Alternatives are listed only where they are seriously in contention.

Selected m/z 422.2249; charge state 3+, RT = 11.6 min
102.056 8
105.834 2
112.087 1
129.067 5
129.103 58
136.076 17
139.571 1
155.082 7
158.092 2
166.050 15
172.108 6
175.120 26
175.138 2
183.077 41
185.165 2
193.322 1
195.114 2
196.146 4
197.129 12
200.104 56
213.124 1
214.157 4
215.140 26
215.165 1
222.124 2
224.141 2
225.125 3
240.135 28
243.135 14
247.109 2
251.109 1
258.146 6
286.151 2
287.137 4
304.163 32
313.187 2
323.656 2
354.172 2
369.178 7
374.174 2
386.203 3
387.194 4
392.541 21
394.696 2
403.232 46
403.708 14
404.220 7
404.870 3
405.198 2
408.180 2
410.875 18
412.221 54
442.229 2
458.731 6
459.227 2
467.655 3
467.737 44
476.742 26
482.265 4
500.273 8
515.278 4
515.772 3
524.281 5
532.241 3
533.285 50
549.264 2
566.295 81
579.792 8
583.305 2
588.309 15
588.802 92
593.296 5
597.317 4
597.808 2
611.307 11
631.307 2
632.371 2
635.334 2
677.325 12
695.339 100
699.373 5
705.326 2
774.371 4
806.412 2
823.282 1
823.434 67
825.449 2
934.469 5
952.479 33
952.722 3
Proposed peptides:
- AQIEKEYVER [very strong, 99%]
PTMs: none
Theoretical neutral mass: 1263.6459 Da
Precursor error: +5.5 ppm
Explained intensity: 78%
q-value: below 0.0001
Protein: Pyruvate:ferredoxin oxidoreductase (poR, Q726T1)
Protein positions: 1151-1160
Protein's organism: Nitratidesulfovibrio vulgaris
Order not shown by the fragments: none
Annotation: imm E at 102.056 | imm R-NH3 at 112.087 | imm Y at 136.076 | y1-NH3 at 158.092 | a2 at 172.108 | y1 at 175.120 | b2-NH3 at 183.077 | b2 at 200.104 | internal-IE-CO at 215.140 | internal-IE-H2O at 225.125 | internal-EK-H2O at 240.135 | internal-IE at 243.135 | internal-EK at 258.146 | y2-H2O at 286.151 | y2-NH3 at 287.137 | y2 at 304.163 | b3 at 313.187 | y3-NH3 at 386.203 | y3 at 403.232 | y6-NH3^2+ at 403.708 | y6^2+ at 412.221 | b4 at 442.229 | y7-H2O^2+ at 467.737 | y7^2+ at 476.742 | internal-IEKE at 500.273 | y8-H2O^2+ at 524.281 | y8^2+ at 533.285 | y4-NH3 at 549.264 | y4 at 566.295 | y9-H2O^2+ at 588.309 | y9-NH3^2+ at 588.802 | y9^2+ at 597.317 | y5-H2O at 677.325 | y5 at 695.339 | b6 at 699.373 | y6-NH3 at 806.412 | y6 at 823.434 | y7-H2O at 934.469 | y7 at 952.479

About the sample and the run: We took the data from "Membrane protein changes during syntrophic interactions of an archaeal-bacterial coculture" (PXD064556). The study covers Nitratidesulfovibrio vulgaris str. Hildenborough and Methanococcus maripaludis S2. Sample details: material: whole cells; medium: CCMA medium, anaerobic, 37 °C; time: stationary phase. Enzymatic digestion was performed using trypsin. Peptides were fragmented with HCD and the spectra were recorded on Orbitrap Exploris 480.